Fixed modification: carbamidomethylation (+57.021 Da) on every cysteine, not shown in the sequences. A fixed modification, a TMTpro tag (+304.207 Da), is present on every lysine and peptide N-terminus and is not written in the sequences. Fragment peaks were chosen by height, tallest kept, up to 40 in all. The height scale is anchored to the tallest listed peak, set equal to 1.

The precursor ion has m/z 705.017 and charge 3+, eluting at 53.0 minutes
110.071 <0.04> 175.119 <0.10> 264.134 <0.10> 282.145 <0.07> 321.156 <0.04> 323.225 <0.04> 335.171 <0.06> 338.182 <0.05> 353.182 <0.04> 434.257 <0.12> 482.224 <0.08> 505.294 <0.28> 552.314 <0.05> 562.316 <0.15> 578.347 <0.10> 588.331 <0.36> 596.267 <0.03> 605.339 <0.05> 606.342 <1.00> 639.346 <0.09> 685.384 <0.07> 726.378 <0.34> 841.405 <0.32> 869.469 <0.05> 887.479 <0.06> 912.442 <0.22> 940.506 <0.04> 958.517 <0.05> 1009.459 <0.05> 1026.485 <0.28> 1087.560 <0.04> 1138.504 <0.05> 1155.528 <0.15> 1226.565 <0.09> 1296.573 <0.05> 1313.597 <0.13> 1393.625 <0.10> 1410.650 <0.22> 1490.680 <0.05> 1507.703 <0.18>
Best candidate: EATPPSAENAN(+0.98)SSTLYR
Posterior probability: 99%
Modified residues: deamidation on N11; Chemical formula: C83[13C]7H142N22[15N]2O34; Monoisotopic mass: 2112.0296 Da; Matched intensity: 94%
Annotation:
175.119	y1
264.134	PPS-H2O internal
282.145	PPS internal
321.156	y2-NH3
338.182	y2
353.182	PPSA internal
434.257	b1
482.224	PPSAE internal
505.294	b2
552.314	y4
578.347	a3
588.331	b3-H2O
596.267	PPSAEN internal
606.342	b3
639.346	y5
685.384	b4-H2O
726.378	y6
841.405	y7
869.469	b6-H2O
887.479	b6
912.442	y8
940.506	b7-H2O
958.517	b7
1009.459	y9-NH3
1026.485	y9
1087.560	b8
1138.504	y10-NH3
1155.528	y10
1226.565	y11
1296.573	y12-NH3
1313.597	y12
1393.625	y13-NH3
1410.650	y13
1490.680	y14-NH3
1507.703	y14

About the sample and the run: The sample was sourced from Rattus norvegicus. Experimental condition: material: hippocampus; time: young adult (8 weeks old at start); tmt mix: ethanol gavage and water gavage rats; fraction: 7. Enzyme used for proteolysis: trypsin. Note that the instrument was Q Exactive HF.